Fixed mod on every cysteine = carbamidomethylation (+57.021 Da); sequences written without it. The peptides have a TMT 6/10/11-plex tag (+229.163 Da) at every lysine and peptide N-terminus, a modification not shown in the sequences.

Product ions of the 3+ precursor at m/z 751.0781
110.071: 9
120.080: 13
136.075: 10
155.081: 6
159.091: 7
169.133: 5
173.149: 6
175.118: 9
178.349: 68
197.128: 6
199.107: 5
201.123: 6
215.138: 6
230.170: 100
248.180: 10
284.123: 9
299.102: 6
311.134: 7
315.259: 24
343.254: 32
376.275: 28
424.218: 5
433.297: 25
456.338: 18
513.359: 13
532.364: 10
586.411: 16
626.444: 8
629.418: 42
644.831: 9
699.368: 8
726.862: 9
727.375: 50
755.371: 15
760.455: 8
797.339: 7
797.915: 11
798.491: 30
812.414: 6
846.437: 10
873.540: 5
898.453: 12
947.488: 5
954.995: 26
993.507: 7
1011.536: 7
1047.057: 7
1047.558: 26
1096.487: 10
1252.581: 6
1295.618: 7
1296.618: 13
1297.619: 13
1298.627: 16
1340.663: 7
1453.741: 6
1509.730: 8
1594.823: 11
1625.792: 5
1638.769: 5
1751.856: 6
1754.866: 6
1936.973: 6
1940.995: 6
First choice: no reliable match

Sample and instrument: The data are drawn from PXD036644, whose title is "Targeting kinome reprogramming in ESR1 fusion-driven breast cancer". The study covers Homo sapiens and Mus musculus. Experimental condition: material: patient-derived xenograft tumor; clinical group: ER-positive breast cancer; fraction: 05. Digestion: trypsin. Instrument: LTQ Orbitrap (fragmentation by HCD).